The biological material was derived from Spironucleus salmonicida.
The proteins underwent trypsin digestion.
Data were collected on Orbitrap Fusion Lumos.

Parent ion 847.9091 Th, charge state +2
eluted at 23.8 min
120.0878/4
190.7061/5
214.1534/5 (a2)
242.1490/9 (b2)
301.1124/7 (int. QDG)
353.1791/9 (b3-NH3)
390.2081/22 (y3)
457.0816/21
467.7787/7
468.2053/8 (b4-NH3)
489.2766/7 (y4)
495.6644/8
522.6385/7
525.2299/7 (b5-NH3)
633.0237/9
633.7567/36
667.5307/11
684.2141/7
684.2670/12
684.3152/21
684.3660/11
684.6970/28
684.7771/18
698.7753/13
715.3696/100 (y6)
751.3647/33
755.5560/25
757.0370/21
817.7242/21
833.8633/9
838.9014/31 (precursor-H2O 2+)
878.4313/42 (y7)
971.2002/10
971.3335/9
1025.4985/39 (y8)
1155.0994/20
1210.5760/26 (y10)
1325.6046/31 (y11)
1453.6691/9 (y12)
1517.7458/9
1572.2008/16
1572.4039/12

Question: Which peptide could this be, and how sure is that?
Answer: QLQDGQFYPEVSQR
Chance of being right: 0.99

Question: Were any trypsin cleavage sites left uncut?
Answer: No site was missed.

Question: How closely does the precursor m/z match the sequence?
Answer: Calculation gives m/z 847.9103, hence an error of -1.4 ppm.

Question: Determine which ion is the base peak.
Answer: The annotation at m/z 715.3696 is y6, which stands for the last 6 residues (PEVSQR), charge 1+.

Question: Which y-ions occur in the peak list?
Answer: y3, y4, y6, y7, y8, y10, y11 and y12.